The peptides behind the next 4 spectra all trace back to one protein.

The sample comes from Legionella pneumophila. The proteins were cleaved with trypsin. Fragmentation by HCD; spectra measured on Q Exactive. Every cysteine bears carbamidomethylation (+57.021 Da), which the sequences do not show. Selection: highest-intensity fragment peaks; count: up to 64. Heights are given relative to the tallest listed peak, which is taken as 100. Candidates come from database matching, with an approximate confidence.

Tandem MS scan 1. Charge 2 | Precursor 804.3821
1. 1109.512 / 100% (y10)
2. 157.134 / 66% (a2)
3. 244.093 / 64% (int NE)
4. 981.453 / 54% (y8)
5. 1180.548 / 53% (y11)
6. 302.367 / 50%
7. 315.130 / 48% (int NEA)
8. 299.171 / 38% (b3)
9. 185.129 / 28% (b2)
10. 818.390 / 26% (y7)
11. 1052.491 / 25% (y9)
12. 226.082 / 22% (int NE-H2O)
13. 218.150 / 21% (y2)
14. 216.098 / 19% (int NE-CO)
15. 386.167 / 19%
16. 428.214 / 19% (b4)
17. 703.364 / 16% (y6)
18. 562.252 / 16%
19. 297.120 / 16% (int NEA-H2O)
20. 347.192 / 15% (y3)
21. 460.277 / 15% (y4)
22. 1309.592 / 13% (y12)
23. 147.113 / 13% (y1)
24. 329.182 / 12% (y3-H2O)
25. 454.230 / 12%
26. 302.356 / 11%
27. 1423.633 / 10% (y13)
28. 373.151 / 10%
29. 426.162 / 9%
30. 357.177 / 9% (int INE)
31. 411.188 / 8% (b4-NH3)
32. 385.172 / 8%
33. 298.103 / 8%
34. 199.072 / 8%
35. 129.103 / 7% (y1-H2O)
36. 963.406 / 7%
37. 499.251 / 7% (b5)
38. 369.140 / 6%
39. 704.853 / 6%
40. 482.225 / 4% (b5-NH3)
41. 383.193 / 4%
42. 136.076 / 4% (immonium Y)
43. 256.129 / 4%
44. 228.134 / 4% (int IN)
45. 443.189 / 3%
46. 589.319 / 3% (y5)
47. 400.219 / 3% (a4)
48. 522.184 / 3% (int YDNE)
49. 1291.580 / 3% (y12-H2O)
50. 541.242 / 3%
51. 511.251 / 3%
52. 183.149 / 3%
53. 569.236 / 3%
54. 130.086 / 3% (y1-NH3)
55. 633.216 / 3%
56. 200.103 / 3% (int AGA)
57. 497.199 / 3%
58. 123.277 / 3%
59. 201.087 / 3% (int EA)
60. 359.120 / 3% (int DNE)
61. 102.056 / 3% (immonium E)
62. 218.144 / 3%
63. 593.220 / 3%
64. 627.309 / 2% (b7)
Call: AINEAGAYDNEIEAK, probability 99%

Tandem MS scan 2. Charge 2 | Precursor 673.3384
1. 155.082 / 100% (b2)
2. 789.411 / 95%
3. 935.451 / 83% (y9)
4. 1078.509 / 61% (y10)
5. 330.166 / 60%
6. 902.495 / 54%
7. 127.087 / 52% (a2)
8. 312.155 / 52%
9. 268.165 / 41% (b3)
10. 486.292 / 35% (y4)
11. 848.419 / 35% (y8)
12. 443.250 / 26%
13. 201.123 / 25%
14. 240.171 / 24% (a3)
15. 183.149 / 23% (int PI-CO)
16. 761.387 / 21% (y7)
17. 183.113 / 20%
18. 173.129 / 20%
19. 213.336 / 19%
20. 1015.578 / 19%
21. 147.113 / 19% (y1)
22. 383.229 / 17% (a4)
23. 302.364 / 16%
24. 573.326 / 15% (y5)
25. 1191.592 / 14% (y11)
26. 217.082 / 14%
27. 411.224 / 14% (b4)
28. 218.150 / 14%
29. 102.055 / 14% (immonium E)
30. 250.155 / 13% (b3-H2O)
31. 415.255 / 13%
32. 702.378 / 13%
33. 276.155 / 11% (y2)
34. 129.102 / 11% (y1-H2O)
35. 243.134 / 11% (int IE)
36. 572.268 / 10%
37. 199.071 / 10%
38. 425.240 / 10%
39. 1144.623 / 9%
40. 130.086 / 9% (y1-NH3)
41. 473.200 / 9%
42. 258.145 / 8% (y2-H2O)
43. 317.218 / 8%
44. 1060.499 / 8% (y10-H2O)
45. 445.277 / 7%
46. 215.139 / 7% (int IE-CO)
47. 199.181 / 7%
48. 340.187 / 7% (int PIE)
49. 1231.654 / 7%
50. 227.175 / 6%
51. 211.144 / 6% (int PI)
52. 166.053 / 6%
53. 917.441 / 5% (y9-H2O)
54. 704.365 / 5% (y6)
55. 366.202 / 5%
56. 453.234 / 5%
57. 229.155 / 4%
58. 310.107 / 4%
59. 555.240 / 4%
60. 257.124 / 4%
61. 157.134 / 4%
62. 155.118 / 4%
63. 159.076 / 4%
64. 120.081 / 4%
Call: GPIE[+14.0157]SSGMSPIEK, probability 90%

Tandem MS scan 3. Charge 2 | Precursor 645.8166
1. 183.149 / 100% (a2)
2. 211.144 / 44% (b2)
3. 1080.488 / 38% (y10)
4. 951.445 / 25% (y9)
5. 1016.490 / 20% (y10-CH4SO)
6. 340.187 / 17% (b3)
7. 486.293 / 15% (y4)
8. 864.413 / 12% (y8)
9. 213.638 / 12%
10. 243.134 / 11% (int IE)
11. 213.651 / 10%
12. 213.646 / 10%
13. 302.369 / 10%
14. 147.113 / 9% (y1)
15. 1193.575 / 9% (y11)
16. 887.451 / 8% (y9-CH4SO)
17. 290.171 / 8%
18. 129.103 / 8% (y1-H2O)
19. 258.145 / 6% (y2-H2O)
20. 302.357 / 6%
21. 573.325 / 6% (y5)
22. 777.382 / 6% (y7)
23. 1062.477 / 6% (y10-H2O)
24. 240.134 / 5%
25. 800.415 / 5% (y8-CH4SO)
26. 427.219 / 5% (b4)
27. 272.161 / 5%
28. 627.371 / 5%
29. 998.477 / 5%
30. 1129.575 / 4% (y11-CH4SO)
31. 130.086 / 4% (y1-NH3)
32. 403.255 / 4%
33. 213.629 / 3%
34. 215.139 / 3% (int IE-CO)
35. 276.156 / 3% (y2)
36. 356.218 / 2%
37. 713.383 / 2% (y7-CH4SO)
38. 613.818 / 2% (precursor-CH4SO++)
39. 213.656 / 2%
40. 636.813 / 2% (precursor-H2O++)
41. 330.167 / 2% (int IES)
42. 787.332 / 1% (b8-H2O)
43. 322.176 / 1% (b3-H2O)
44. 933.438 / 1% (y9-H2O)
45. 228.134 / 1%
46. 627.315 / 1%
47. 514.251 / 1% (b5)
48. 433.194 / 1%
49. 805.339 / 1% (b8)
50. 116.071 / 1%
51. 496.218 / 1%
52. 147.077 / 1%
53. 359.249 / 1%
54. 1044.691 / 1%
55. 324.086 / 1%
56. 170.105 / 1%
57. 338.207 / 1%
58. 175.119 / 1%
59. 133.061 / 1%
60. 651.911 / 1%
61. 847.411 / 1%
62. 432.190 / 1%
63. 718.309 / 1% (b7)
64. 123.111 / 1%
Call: PIESSGM[+15.9949]SPIEK, probability 99%

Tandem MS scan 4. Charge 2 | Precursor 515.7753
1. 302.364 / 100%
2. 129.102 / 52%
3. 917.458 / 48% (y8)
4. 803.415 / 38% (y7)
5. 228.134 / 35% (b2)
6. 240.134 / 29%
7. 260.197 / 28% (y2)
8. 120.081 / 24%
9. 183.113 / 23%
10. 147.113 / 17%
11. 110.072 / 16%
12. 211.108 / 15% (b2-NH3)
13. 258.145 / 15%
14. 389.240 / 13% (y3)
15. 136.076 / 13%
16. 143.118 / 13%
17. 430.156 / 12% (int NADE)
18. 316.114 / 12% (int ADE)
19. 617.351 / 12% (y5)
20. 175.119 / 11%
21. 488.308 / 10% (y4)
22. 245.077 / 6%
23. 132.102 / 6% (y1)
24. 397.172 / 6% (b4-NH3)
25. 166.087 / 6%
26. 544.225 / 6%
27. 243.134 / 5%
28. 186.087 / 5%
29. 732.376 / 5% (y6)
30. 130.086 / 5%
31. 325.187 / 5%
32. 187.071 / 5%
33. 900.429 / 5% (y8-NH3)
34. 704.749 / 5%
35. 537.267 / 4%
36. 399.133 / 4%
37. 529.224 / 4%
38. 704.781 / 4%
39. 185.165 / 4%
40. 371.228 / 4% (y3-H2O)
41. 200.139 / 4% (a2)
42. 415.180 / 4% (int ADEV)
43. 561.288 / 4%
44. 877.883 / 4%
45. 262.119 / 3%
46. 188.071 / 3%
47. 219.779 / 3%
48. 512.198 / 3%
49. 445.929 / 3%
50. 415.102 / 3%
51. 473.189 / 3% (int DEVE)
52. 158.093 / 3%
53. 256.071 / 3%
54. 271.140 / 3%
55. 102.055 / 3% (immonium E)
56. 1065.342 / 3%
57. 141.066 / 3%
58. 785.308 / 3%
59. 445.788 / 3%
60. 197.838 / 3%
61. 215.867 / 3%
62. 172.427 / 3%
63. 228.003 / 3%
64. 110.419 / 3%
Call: INADEVEKL, probability 99%

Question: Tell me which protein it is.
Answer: ATP synthase subunit alpha 2 (atpA2, Q5ZR99).

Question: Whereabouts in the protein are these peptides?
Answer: GPIESSGMSPIEK (123-135), PIESSGMSPIEK (124-135), INADEVEKL (308-316), AINEAGAYDNEIEAK (489-503).

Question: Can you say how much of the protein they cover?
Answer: They cover 37 of 517 residues (7%).